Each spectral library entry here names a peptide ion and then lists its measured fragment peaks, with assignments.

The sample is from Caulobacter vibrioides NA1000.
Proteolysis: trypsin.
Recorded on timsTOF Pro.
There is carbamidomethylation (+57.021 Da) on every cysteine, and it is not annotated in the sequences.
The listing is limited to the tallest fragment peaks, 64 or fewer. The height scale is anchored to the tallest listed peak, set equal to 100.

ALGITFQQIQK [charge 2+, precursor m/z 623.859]
(197.1262 3)
(242.1447 13) "b3+"
(242.1571 9)
(244.1508 3)
(258.1422 3) "y2-NH3+"
(272.1602 3) "int. GIT"
(327.2367 12) "a4+"
(337.2186 3) "b4-H2O+"
(337.2331 4)
(343.1884 3)
(347.1660 3)
(355.2286 4) "b4+"
(370.2068 8) "int. QQI"
(377.1722 4)
(378.2174 3)
(388.2514 8) "y3+"
(394.2151 3)
(410.1978 4)
(421.2329 4)
(428.2970 4)
(429.2840 5)
(446.7498 3) "y7++"
(465.6927 4)
(472.2563 4)
(477.2418 4)
(480.2561 3)
(498.2707 6)
(503.2868 4) "y8++"
(503.7888 7)
(505.2451 14)
(505.2639 3)
(516.3145 16) "y4+"
(523.2935 7) "y9-NH3++"
(531.7982 6) "y9++"
(540.2989 5)
(558.3091 3)
(559.8030 3)
(575.8354 3)
(589.8615 3)
(602.3063 3)
(605.8518 4)
(606.3391 4)
(609.3413 4)
(618.3163 16)
(626.3630 4)
(627.3289 6)
(635.3568 4)
(644.3679 29) "y5+"
(647.3069 3)
(675.3441 4)
(703.4173 4)
(746.3748 3)
(758.3844 3)
(775.4133 3)
(788.4247 14)
(791.4367 36) "y6+"
(875.4572 3) "y7-NH3+"
(892.4896 100) "y7+"
(892.5375 5)
(972.5400 8) "b9+"
(1005.5805 6) "y8+"
(1006.5546 4)
(1062.5956 59) "y9+"
(1228.7067 10)
Probability correct: 0.99